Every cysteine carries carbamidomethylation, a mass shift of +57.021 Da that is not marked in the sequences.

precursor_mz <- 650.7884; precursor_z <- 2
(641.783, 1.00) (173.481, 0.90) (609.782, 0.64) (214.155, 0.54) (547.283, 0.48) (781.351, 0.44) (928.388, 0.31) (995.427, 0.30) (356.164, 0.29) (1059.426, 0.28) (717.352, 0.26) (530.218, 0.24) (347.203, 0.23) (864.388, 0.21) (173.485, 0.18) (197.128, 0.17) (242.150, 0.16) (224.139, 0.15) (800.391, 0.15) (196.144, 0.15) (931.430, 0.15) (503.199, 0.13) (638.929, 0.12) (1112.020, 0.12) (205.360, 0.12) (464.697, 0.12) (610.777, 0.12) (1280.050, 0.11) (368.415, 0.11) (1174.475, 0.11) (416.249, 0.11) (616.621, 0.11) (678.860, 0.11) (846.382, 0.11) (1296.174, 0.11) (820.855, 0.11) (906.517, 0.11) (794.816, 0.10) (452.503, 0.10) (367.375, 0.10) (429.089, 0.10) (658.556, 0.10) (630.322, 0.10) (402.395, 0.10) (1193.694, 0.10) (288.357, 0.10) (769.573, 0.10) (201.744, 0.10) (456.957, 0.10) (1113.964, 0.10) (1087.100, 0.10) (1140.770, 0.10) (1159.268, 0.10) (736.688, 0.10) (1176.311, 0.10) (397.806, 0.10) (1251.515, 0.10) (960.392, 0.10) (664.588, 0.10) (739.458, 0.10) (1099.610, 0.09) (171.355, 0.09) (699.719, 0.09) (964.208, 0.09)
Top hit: QLMM[+15.9949]SM[+15.9949]AEATR
ID confidence: secure
Close rivals: -
Mods: oxidation on M4 and oxidation on M6
Calculated mass: 1299.5621 Da
Precursor mass error: +0.1 ppm
Intensity explained: 45%
Bonds covered: 5 of 10
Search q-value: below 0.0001
Measured neutral mass: 1299.562 Da
Stretches of unproven order: Q1-L2, S5-M6, A7-E8, A9-R11
Assignments:
214.155  a(2)
224.139  b(2)-H2O
242.150  b(2)
347.203  y(3)
356.164  b(3)-NH3
464.697  y(8)++
503.199  b(4)-NH3
530.218  y(9)++
547.283  y(5)
630.322  y(6)-CH4SO
641.783  precursor-H2O++
717.352  y(7)-CH4SO
781.351  y(7)
864.388  y(8)-CH4SO
928.388  y(8)
995.427  y(9)-CH4SO
1059.426  y(9)

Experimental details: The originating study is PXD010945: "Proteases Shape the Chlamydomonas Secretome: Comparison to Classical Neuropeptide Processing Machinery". This sample is of Chlamydomonas reinhardtii origin. Experimental condition: material: soluble secretome of mating gametes; extract: SDS-PAGE gel slice, tryptic digest. Proteolytic enzyme: trypsin. Instrument: Orbitrap Fusion (fragmentation by HCD).